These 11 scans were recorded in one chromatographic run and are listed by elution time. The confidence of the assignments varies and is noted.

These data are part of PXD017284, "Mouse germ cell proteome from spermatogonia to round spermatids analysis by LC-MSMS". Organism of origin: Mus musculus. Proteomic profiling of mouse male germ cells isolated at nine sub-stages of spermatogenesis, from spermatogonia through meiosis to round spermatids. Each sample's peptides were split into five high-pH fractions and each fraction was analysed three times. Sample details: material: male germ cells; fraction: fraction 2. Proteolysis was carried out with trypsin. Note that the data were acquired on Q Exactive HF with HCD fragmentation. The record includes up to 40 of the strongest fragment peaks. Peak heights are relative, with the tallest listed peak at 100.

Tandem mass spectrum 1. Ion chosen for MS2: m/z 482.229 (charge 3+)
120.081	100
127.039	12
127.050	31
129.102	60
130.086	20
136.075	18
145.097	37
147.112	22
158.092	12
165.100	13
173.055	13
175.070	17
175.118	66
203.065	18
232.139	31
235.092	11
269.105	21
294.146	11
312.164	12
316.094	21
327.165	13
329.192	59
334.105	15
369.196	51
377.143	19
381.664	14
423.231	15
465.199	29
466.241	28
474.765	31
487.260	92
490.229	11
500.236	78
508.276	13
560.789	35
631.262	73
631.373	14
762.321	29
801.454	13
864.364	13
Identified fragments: nothing assigned
Interpretation: not identified
Precursor neutral mass: 1443.665 Da

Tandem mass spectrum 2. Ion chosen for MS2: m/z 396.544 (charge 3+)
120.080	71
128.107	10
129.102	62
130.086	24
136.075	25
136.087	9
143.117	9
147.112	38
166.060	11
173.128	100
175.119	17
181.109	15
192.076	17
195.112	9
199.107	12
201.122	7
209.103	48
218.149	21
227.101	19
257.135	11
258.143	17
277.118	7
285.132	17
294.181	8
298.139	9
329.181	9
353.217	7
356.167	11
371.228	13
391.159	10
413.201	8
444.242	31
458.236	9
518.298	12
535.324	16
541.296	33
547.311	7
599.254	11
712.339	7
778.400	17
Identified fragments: {"147.112": "y1 +K", "778.400": "y6", "458.236": "y7++ +H", "201.122": "b2 +SL", "129.102": "y1-H2O", "130.086": "y1-NH3", "258.143": "y2-NH3", "371.228": "y3-NH3", "541.296": "y9-H2O++", "173.128": "a2", "181.109": "int(AH-CO)", "209.103": "int(AH)", "277.118": "int(FE)", "285.132": "int(HF)", "391.159": "int(FEN)", "120.080": "imm F"}
Interpretation: SLAHFENLQK via the M+1 peak
Certainty: moderate
Precursor neutral mass: 1186.610 Da (M+1 peak)

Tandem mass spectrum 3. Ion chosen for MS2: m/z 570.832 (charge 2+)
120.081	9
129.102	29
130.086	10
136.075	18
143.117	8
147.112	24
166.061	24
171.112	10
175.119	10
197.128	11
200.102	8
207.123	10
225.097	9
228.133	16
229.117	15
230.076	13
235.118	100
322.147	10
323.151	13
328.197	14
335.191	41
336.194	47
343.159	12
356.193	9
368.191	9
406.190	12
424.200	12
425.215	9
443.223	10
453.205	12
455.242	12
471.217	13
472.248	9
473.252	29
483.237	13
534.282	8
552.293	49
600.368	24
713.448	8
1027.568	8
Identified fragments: {"147.112": "y1 +K", "600.368": "y5", "713.448": "y6 +L", "1027.568": "y9 +N(+0.98)AQ", "229.117": "b2 +IN(+0.98)", "129.102": "y1-H2O", "130.086": "y1-NH3"}
Interpretation: IN(+0.98)AQLPLKDK
Certainty: high
Elemental formula: C51H89N13O16
Cleavages seen: 5 of 9
Precursor neutral mass: 1139.649 Da

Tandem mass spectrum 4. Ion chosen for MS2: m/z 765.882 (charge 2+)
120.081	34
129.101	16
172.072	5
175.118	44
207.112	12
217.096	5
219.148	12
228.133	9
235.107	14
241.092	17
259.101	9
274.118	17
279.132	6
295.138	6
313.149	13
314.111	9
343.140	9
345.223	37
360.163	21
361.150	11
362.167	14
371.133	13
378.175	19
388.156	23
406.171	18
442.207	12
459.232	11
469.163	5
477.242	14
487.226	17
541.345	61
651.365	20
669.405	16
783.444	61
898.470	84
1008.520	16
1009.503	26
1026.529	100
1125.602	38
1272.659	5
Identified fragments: {"175.118": "y1 +R", "345.223": "y3 +GL", "541.345": "y5 +PV", "669.405": "y6 +Q", "783.444": "y7 +N", "898.470": "y8 +N(+0.98)", "1026.529": "y9 +Q", "1125.602": "y10 +V", "1272.659": "y11 +F", "172.072": "b3 +GGG", "259.101": "b4 +S", "406.171": "b5 +F", "1009.503": "y9-NH3", "241.092": "b4-H2O", "388.156": "b5-H2O", "487.226": "b6-H2O", "378.175": "a5", "207.112": "int(SF-CO)", "217.096": "int(SF-H2O)", "228.133": "int(VQ)", "235.107": "int(SF)", "120.081": "imm F"}
Interpretation: GGGSFVQN(+0.98)NQPVGLR
Certainty: very high
Elemental formula: C65H103N21O22
Cleavages seen: 10 of 14
Precursor neutral mass: 1529.749 Da

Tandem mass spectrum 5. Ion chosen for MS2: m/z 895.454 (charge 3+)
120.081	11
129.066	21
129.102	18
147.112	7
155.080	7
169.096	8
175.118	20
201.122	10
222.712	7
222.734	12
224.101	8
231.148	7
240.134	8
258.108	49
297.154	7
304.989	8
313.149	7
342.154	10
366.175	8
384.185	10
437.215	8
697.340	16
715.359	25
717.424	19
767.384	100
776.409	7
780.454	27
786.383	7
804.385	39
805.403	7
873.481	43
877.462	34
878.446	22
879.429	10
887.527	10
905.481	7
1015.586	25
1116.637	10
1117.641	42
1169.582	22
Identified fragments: {"175.118": "y1 +R", "717.424": "y6", "887.527": "y8 +AV", "1015.586": "y9 +Q", "905.481": "y16++", "129.066": "b2 +AG", "258.108": "b3 +E"}
Interpretation: AGEVTSSEIHNSKDNVQAVQLLSTR via the M+1 peak
Certainty: high
Elemental formula: C111H187N35O42
Cleavages seen: 7 of 24
Precursor neutral mass: 2683.340 Da (M+1 peak)

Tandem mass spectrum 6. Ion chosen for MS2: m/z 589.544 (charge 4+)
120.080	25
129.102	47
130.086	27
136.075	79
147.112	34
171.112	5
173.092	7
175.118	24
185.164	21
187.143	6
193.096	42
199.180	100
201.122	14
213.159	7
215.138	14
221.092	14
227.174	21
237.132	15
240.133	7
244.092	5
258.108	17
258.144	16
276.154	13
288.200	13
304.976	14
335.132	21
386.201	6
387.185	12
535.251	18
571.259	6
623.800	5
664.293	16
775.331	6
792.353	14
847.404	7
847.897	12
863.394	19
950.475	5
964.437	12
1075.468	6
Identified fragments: {"147.112": "y1 +K", "276.154": "y2 +E", "535.251": "y4 +MQ", "664.293": "y5 +E", "792.353": "y6 +Q", "863.394": "y7 +A", "964.437": "y8 +T", "847.404": "y14++", "227.174": "b2 +LL", "129.102": "y1-H2O", "130.086": "y1-NH3", "258.144": "y2-H2O", "386.201": "y3-H2O", "387.185": "y3-NH3", "775.331": "y6-NH3", "1075.468": "y9-NH3", "199.180": "a2", "171.112": "int(LG)", "173.092": "int(TA)", "185.164": "int(VL-CO)", "193.096": "int(GY-CO)", "213.159": "int(VL)", "221.092": "int(GY)", "237.132": "int(VH)", "244.092": "int(DQ)", "258.108": "int(QE)", "335.132": "int(GYN)", "136.075": "imm Y"}
Interpretation: LLGYNVHVLHDQTAQEMQEK via the M+2 peak
Certainty: high
Elemental formula: C102H161N29O33S
Cleavages seen: 9 of 19
Precursor neutral mass: 2354.147 Da (M+2 peak)

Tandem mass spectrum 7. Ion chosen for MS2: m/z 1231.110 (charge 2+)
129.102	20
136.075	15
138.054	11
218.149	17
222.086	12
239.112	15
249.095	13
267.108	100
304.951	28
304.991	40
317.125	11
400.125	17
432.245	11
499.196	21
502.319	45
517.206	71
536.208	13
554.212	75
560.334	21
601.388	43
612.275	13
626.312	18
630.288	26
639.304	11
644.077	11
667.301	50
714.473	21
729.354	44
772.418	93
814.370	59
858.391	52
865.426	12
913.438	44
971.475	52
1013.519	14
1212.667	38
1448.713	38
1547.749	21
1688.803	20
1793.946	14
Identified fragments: {"218.149": "y2 +AK", "432.245": "y4 +VD", "560.334": "y5 +K", "772.418": "y7 +PD", "1448.713": "y13", "267.108": "b2 +HE", "667.301": "b6", "814.370": "b7 +F", "913.438": "b8 +V", "1688.803": "b15", "129.102": "y1-H2O", "249.095": "b2-H2O", "536.208": "b5-H2O", "239.112": "a2", "639.304": "a6", "626.312": "int(PDKVDA)"}
Interpretation: HESAEIFVVC(+57.02)QGFLAPDKVDAK via the M+1 peak
Certainty: high
Elemental formula: C110H170N28O34S
Cleavages seen: 9 of 21
Precursor neutral mass: 2460.205 Da (M+1 peak)

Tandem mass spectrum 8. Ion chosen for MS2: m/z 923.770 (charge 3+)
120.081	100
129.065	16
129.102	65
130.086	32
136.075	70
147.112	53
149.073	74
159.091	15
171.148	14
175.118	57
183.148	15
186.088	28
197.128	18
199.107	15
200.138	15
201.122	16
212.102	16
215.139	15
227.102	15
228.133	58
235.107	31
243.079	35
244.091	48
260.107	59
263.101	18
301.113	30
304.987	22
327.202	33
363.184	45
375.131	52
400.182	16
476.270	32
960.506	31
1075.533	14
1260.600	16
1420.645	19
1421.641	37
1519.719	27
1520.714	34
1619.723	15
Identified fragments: {"147.112": "y1 +K", "363.184": "y3 +TD", "476.270": "y4 +L", "960.506": "y8", "1075.533": "y9 +D", "1260.600": "y11 +GQ", "1420.645": "y12 +C(+57.02)", "1519.719": "y13 +V", "260.107": "b2 +MQ", "375.131": "b3 +D", "129.102": "y1-H2O", "130.086": "y1-NH3", "243.079": "b2-NH3", "301.113": "int(DGQ)", "327.202": "int(QVV)", "400.182": "int(DGQV)", "120.081": "imm F", "1421.641": "y12 isotope", "1520.714": "y13 isotope"}
Interpretation: MQDFDGQVVQVVC(+57.02)GQDHSLFLTDK via the M+3 peak
Certainty: high
Elemental formula: C119H184N32O40S2
Cleavages seen: 10 of 23
Precursor neutral mass: 2768.288 Da (M+3 peak)

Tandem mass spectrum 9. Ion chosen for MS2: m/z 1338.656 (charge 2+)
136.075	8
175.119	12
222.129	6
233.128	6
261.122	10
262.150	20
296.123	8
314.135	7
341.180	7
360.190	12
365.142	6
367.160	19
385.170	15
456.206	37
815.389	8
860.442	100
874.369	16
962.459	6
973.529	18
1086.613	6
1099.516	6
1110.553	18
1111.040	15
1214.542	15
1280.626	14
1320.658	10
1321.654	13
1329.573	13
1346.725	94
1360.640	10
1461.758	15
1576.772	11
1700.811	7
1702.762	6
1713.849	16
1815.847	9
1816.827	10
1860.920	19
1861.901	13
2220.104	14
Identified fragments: {"175.119": "y1 +R", "262.150": "y2 +S", "860.442": "y8", "973.529": "y9 +I", "1086.613": "y10 +L", "1346.725": "y12 +PY", "1461.758": "y13 +D", "1576.772": "y14 +D", "1713.849": "y15 +H", "1860.920": "y16 +F", "2220.104": "y19 +PYV", "1110.553": "y19++", "1280.626": "y23++", "314.135": "b3 +DPT", "385.170": "b4 +A", "456.206": "b5 +A", "815.389": "b8 +PYV", "962.459": "b9 +F", "1099.516": "b10 +H", "1214.542": "b11 +D", "1329.573": "b12 +D", "1702.762": "b15 +PYL", "1815.847": "b16 +I", "296.123": "b3-H2O", "367.160": "b4-H2O", "233.128": "int(PY-CO)", "261.122": "int(PY)", "341.180": "int(PTAA)", "360.190": "int(PYV)", "136.075": "imm Y"}
Interpretation: DPTAAPYVFHDDPYLIPTSALESR via the M+1 peak
Certainty: high
Elemental formula: C122H179N29O39
Cleavages seen: 14 of 23
Precursor neutral mass: 2675.297 Da (M+1 peak)

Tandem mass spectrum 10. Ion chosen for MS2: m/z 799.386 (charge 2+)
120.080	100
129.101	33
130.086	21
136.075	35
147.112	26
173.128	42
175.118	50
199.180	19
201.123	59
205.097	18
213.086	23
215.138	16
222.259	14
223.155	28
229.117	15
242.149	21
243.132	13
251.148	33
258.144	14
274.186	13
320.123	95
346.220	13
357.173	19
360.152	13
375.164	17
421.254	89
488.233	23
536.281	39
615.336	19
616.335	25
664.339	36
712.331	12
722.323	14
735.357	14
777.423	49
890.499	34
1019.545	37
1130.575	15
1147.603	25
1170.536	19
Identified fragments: {"175.118": "y1 +R", "274.186": "y2 +V", "421.254": "y3 +F", "536.281": "y4 +N(+0.98)", "664.339": "y5 +Q", "777.423": "y6 +I", "890.499": "y7 +I", "1019.545": "y8 +E", "1147.603": "y9 +Q", "205.097": "b2 +FG", "320.123": "b3 +D", "1130.575": "y9-NH3", "215.138": "int(EI-CO)", "242.149": "int(IQ)", "243.132": "int(EI)", "357.173": "int(IQN(+0.98))", "120.080": "imm F"}
Interpretation: FGDMQEIIQN(+0.98)FVR
Certainty: very high
Elemental formula: C71H108N18O22S
Cleavages seen: 11 of 12
Precursor neutral mass: 1596.757 Da

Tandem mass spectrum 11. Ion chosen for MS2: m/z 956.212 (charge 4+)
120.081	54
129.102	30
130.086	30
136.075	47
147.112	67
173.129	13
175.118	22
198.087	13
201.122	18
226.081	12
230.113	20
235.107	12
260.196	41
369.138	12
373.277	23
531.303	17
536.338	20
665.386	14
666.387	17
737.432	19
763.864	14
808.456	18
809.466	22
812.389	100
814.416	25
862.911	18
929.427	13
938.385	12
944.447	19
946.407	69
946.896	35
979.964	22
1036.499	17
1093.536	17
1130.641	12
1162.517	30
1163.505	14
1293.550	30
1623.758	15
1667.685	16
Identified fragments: {"175.118": "y1 +R", "531.303": "y4 +WVA", "814.416": "y7 +APD", "763.864": "y13++", "1623.758": "y14 +P", "812.389": "y14++", "862.911": "y15++ +T", "944.447": "y16++ +Y", "979.964": "y17++ +A", "1036.499": "y18++ +L", "1162.517": "b12", "1293.550": "b13 +M", "929.427": "b10-NH3", "136.075": "imm Y"}
Interpretation: QGIGLSTSSDSEMITQLLAYTPPQEKDDAPDWVAR via the M+2 peak
Certainty: high
Elemental formula: C165H259N43O59S
Cleavages seen: 11 of 34
Precursor neutral mass: 3820.819 Da (M+2 peak)